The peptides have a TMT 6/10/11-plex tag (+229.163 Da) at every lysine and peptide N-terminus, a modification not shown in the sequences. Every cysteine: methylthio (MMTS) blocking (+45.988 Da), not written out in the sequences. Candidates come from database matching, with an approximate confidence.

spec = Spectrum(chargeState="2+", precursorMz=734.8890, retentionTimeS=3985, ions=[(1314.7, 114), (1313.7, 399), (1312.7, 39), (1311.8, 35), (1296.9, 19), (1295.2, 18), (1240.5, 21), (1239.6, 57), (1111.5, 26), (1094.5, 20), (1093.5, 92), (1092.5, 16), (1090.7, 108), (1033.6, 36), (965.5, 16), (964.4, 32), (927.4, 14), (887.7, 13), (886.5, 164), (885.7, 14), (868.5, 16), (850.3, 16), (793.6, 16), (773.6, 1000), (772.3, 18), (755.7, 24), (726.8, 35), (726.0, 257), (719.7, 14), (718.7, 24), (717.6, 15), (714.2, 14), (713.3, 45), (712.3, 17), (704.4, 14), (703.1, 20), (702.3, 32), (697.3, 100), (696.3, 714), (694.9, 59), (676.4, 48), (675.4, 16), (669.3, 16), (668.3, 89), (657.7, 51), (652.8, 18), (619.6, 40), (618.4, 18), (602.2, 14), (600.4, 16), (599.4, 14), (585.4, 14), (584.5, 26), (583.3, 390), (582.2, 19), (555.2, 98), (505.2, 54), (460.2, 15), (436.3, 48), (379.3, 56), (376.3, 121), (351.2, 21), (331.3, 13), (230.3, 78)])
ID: CGFLPGNEK (99%)
Molecular formula: C59[13C]8H107N13[15N]2O17S2; Theoretical neutral mass: 1467.7620 Da; Precursor error: +1.0 ppm; Share of listed intensity explained: 70%; Bonds covered: 7 of 8; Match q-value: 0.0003; Source protein: Proteasome activator complex subunit 2 (PSME2, Q9UL46); Location: 91-99; Neutral mass: 1467.763 Da; Order not shown by the fragments: G6-N7
What each peak is:
351.2  a1+
376.3  y1+
379.3  b1+
436.3  b2+
505.2  y2+
555.2  a3+
583.3  b3+
584.5  b3+ isotope
668.3  a4+
676.4  y4+
696.3  b4+
697.3  b4+ isotope
726.0  prec-H2O++
773.6  y5+
886.5  y6+
887.7  y6+ isotope
964.4  b7+
965.5  b7+ isotope
1033.6  y7+
1090.7  y8+
1093.5  b8+
1094.5  b8+ isotope

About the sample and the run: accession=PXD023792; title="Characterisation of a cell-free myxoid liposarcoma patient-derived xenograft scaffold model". Species sampled: Homo sapiens. Enzyme: trypsin. MS/MS on Orbitrap Fusion, fragmentation by CID. Fragments were measured at unit resolution, so match them within 0.5 m/z.